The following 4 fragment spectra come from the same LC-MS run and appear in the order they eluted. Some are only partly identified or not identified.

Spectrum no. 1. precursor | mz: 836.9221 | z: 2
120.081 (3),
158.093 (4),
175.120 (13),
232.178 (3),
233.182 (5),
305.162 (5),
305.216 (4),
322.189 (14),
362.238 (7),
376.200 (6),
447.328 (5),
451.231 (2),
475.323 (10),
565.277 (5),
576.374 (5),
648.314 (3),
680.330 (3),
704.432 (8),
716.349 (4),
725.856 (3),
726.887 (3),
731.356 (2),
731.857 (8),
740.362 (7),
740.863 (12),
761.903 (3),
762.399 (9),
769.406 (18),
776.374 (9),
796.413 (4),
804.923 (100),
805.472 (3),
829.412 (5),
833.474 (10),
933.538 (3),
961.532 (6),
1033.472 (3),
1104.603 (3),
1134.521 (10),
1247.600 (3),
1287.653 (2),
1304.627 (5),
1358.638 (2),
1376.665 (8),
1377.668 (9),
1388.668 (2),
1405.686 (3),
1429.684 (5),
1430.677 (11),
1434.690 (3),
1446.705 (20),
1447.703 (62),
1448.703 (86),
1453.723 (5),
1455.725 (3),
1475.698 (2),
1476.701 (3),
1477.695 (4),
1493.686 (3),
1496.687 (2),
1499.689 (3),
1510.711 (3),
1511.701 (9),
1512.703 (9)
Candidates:
#1 (tmtpro)-GITQEQM(ox)NEFR: 99%
Mods: a TMTpro tag on the N-terminus and oxidation on M7
Chemical formula: C64[13C]7H114N18[15N]2O24S
From protein: Alpha-actinin-2 (Actn2, Q9JI91)
Organism: Mus musculus
Stretches of unproven order: none
Annotated peaks: 120.081 imm F, 158.093 y1-NH3, 175.120 y1, 305.162 y2-NH3, 305.216 tag ion, 322.189 y2, 362.238 b1, 447.328 a2, 451.231 y3, 475.323 b2, 565.277 y4, 576.374 b3, 648.314 y5-CH4SO, 704.432 b4, 776.374 y6-CH4SO, 804.923 prec-CH4SO 2+, 833.474 b5, 933.538 a6, 961.532 b6, 1033.472 y8-CH4SO, 1134.521 y9-CH4SO, 1287.653 b9-CH4SO

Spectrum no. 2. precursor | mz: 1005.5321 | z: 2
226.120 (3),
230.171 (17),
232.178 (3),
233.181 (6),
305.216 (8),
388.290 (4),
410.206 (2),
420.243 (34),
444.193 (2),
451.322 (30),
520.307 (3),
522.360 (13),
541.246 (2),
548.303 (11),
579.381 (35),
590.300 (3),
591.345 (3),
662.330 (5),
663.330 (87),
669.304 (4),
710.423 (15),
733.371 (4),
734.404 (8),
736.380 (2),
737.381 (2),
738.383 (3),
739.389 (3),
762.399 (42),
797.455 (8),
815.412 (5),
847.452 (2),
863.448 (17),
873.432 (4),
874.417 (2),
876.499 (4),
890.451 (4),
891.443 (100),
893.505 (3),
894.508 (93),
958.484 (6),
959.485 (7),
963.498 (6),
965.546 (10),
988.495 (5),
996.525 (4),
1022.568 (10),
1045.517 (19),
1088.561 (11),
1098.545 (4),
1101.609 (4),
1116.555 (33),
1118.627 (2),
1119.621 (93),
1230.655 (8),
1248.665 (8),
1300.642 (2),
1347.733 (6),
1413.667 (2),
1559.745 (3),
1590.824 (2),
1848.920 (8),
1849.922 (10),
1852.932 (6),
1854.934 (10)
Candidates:
#1 (tmtpro)-DQDVEPGAPSMGAK(tmtpro): 99%
Mods: a TMTpro tag on the N-terminus and a TMTpro tag on K14
Chemical formula: C73[13C]14H142N18[15N]4O29S
From protein: Bifunctional glutamate/proline--tRNA ligase (Eprs1, Q8CGC7)
Organism: Mus musculus
Stretches of unproven order: none
Annotated peaks: 226.120 internal PGA, 305.216 tag ion, 410.206 internal PGAPS, 420.243 b1, 444.193 internal PSMGA, 451.322 y1, 520.307 a2, 522.360 y2, 541.246 internal PGAPSM, 548.303 b2, 579.381 y3, 663.330 b3, 710.423 y4, 734.404 a4, 762.399 b4, 797.455 y5, 863.448 a5, 873.432 b5-H2O, 874.417 b5-NH3, 876.499 y6-H2O, 891.443 b5, 894.508 y6, 965.546 y7, 988.495 b6, 996.525 prec-H2O 2+, 1022.568 y8, 1045.517 b7, 1088.561 a8, 1098.545 b8-H2O, 1101.609 y9-H2O, 1116.555 b8, 1119.621 y9, 1230.655 y10-H2O, 1248.665 y10, 1300.642 b10, 1347.733 y11, 1413.667 b11-H2O, 1559.745 b13, 1590.824 y13

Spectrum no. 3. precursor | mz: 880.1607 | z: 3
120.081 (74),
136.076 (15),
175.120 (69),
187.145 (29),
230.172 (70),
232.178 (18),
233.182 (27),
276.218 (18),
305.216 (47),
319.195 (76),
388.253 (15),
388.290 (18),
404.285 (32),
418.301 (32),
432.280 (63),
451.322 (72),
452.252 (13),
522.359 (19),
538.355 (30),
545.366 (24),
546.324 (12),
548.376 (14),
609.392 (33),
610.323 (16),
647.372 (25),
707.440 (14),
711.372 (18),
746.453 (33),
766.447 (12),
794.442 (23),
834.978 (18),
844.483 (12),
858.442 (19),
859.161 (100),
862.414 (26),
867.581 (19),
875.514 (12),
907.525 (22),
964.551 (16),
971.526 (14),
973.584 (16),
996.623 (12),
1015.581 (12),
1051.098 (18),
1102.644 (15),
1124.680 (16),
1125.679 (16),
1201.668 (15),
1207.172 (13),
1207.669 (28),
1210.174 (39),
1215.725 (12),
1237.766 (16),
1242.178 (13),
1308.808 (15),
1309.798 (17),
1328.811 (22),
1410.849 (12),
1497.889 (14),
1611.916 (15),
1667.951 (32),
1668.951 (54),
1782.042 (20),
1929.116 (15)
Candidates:
#1 (tmtpro)-M(ox)SATFIGNSTAIQELFK(tmtpro)R: 75%
#2 (tmtpro)-M(ox)ASTFIGNSTAIQELFK(tmtpro)R: 25%
More than one peptide fits the precursor and some of the fragments.
Annotated peaks for the leading candidate: 120.081 imm F, 175.120 y1, 305.216 tag ion, 452.252 b1, 546.324 b3-CH4SO, 610.323 b3, 647.372 b4-CH4SO, 711.372 b4, 794.442 b5-CH4SO, 858.442 b5, 867.581 y4, 907.525 b6-CH4SO, 964.551 y14 2+, 971.526 b6, 996.623 y5, 1124.680 y6, 1125.679 y6 isotope, 1237.766 y7, 1308.808 y8, 1667.951 y12, 1668.951 y12 isotope

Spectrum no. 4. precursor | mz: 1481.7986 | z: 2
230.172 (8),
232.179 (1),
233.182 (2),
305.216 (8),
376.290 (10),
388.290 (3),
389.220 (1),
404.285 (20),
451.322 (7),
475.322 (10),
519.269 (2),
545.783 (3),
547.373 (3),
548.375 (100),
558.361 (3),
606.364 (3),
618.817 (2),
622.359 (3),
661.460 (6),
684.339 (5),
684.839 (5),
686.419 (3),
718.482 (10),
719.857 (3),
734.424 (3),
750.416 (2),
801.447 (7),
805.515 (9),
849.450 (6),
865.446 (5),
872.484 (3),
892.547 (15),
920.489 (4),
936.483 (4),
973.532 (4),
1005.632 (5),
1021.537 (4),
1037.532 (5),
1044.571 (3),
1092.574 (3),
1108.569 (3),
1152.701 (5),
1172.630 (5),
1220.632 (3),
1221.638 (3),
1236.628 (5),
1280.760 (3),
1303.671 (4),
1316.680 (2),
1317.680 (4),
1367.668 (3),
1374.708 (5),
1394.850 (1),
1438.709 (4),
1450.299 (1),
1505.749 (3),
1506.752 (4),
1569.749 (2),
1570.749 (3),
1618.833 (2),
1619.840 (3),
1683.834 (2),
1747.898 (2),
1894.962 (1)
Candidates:
#1 (tmtpro)-VAM(ox)QDATAQMAMLQFISSGLPK(tmtpro): 95%
#2 (tmtpro)-VAMQDATAQM(ox)AMLQFISSGLPK(tmtpro): 5%
Positional isomers that this scan does not fully resolve.
Mods: a TMTpro tag on the N-terminus, oxidation on M3 and a TMTpro tag on K22
Chemical formula: C117[13C]14H218N28[15N]4O38S3
From protein: Aconitate hydratase, mitochondrial (Aco2, Q99KI0)
Organism: Mus musculus
Stretches of unproven order: none
Annotated peaks for the leading candidate: 305.216 tag ion, 376.290 a1, 389.220 internal LQF, 404.285 b1, 451.322 y1, 475.322 b2, 548.375 y2, 558.361 b3-CH4SO, 622.359 b3, 661.460 y3, 686.419 b4-CH4SO, 718.482 y4, 750.416 b4, 801.447 b5-CH4SO, 805.515 y5, 865.446 b5, 872.484 b6-CH4SO, 892.547 y6, 936.483 b6, 973.532 b7-CH4SO, 1005.632 y7, 1037.532 b7, 1044.571 b8-CH4SO, 1108.569 b8, 1152.701 y8, 1172.630 b9-CH4SO, 1236.628 b9, 1280.760 y9, 1303.671 b10-CH4SO, 1367.668 b10, 1374.708 b11-CH4SO, 1438.709 b11, 1505.749 b12-CH4SO, 1506.752 b12-CH4SO isotope, 1569.749 b12, 1570.749 b12 isotope, 1618.833 b13-CH4SO, 1619.840 b13-CH4SO isotope

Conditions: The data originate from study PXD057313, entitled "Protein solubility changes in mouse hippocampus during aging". The sample comes from Mus musculus. The study examines how protein solubility changes in the mouse hippocampus during aging, profiling soluble and insoluble protein fractions. Samples from different ages and fractions were labelled with 18-plex TMT, pooled, and fractionated by basic pH reverse phase chromatography, so each run holds all conditions. The sample: run type: fraction series; material: hippocampus; fraction: 27. The peptides come from proteins digested with trypsin. Tandem mass spectra were obtained on Orbitrap Exploris 480 by means of HCD fragmentation.